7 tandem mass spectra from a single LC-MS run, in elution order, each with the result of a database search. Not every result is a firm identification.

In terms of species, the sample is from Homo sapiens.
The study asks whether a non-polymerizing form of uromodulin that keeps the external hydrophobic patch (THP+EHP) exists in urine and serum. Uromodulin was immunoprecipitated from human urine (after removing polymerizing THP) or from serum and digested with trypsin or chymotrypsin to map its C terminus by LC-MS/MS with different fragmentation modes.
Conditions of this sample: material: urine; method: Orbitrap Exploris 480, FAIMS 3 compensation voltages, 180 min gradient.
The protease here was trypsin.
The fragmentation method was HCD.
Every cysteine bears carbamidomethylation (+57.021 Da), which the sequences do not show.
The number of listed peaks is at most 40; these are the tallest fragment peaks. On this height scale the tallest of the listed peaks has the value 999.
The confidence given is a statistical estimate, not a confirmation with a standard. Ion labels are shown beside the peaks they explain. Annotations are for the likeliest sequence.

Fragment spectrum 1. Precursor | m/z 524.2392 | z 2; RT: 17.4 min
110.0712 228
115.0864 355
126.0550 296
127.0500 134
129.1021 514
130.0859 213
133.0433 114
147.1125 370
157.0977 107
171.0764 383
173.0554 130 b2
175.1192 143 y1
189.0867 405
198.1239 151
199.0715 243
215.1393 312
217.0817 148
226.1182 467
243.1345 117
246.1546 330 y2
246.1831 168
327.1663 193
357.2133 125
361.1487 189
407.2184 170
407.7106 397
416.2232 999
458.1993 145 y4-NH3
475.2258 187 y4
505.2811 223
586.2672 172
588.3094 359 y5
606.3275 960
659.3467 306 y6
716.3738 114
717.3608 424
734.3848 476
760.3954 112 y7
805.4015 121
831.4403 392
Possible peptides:
1. GDDTALNDAR: 99%
Bonds covered: 7 of 9 | Protein's organism: Homo sapiens | Measured neutral mass: 1046.464 Da | Order taken from the database: G1-D2, N7-D8

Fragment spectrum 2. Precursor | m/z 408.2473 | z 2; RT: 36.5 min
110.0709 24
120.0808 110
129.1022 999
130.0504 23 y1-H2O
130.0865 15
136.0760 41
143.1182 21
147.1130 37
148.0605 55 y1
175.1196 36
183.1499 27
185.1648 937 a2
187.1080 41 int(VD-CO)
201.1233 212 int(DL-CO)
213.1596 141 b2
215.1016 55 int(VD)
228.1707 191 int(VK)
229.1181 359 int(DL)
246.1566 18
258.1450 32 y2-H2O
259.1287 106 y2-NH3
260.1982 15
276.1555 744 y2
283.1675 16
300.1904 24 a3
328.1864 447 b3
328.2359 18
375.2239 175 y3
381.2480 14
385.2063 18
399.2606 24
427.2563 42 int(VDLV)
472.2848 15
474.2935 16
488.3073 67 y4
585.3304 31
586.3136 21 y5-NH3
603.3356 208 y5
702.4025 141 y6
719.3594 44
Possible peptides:
1. IVDLVKE: 99%
Bonds covered: 6 of 6 | Protein's organism: Homo sapiens | Measured neutral mass: 814.480 Da | Order taken from the database: none

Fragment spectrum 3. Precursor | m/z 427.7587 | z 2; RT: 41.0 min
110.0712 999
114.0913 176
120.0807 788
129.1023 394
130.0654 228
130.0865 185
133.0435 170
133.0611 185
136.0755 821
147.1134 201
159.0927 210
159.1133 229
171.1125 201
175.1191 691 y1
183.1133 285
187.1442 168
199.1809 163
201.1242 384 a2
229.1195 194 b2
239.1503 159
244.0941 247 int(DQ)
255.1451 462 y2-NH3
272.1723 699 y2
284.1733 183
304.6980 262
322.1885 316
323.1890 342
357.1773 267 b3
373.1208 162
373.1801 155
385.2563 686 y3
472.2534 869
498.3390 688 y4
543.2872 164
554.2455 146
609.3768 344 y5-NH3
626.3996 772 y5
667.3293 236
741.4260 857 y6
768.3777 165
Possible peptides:
1. LDQILPR: 95%
Bonds covered: 6 of 6 | Measured neutral mass: 853.503 Da | Order taken from the database: none

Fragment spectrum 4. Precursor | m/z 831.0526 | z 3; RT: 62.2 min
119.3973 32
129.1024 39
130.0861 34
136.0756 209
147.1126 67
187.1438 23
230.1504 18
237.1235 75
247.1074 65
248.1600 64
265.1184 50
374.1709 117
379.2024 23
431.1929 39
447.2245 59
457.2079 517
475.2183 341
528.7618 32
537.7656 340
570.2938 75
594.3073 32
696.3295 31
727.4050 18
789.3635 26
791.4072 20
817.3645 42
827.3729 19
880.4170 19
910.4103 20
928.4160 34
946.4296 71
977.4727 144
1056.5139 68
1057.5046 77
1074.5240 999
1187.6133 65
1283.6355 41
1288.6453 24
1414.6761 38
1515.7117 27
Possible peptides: not identified
Measured neutral mass: 2490.136 Da

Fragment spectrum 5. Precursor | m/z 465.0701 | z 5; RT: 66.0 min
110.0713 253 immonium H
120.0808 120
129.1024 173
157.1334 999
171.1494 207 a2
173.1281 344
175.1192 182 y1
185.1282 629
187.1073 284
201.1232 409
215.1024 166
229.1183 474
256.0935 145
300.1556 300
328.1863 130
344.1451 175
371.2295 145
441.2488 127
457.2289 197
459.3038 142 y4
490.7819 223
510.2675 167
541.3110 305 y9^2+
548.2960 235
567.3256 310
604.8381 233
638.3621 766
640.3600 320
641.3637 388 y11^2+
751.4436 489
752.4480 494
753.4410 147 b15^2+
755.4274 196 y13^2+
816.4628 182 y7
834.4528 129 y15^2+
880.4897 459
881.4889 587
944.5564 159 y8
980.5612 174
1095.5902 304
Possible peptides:
1. VVTVAALGTN[+0.9840]ISIHKDEIGKVR: 85%
Bonds covered: 8 of 21 | Protein's organism: Homo sapiens | Measured neutral mass: 2320.314 Da | Order taken from the database: V1-L7, G8-T9, N10-I11, S12-I13, D16-I18, G19-V21

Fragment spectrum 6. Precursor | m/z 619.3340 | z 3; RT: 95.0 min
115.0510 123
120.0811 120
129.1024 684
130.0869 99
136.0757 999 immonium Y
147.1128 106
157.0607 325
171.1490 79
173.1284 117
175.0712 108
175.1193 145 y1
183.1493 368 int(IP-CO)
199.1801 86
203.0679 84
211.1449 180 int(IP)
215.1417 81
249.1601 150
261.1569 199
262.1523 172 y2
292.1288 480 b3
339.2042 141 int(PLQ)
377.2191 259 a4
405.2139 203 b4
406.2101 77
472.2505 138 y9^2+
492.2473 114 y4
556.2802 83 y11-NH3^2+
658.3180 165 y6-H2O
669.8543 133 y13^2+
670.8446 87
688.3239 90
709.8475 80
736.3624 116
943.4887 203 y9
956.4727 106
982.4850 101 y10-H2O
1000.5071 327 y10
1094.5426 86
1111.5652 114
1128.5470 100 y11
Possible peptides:
1. AGYIIPLQGPGLTT[-18.0106]TESR: 40%
2. AGYIIPLQGPGLT[-18.0106]TTESR: 40%
Same sequence; the site is what is uncertain.
Measured neutral mass: 1854.980 Da

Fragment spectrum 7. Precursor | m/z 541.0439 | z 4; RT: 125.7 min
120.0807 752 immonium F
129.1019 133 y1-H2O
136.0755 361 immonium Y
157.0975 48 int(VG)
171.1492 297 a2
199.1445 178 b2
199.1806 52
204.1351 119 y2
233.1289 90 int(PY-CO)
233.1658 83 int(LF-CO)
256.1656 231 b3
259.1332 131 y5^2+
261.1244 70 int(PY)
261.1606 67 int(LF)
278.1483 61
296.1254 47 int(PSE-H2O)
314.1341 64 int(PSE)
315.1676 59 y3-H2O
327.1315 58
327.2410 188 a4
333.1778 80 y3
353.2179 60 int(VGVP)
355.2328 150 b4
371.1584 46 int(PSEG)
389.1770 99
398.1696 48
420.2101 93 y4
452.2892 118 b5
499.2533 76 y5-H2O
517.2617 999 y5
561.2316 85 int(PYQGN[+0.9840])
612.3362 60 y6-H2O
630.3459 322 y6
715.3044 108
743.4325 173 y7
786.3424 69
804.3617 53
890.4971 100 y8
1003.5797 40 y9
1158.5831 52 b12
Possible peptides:
1. VVGVPYQGN[+0.9840]ATALFILPSEGK: 70%
2. VVGVPYQ[+0.9840]GNATALFILPSEGK: 15%
Protein's organism: Homo sapiens | Measured neutral mass: 2160.146 Da